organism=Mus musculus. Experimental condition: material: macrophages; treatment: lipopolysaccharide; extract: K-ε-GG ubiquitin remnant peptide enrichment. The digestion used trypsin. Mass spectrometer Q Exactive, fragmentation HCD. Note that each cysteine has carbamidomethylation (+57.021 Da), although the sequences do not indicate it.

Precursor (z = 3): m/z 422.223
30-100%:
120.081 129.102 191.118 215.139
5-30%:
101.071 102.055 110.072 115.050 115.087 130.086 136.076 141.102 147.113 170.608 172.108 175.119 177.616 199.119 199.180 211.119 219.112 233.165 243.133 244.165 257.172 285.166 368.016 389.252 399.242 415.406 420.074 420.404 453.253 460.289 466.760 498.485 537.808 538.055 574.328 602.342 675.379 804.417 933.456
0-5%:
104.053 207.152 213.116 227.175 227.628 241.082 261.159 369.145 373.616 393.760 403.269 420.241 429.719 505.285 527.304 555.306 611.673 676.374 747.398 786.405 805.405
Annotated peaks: [(147.11, "y1 +K"), (389.25, "y2 +K(gg)"), (460.29, "y3 +A"), (574.33, "y4 +N"), (675.38, "y5 +T"), (804.42, "y6 +E"), (933.46, "y7 +E"), (219.11, "b2 +AF"), (129.10, "y1-H2O"), (130.09, "y1-NH3"), (786.41, "y6-H2O"), (191.12, "a2"), (215.14, "int. LE-CO"), (233.17, "int. FL-CO"), (243.13, "int. LE"), (261.16, "int. FL"), (102.06, "Imm-E"), (120.08, "Imm-F")]
Rank 1: AFLEETNAK(gg)K (99%)
Calculated monoisotopic mass: 1263.6459 Da | Cleavages seen: 8 of 9 | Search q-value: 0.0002 | Order not fixed by the main ion series: A1-F2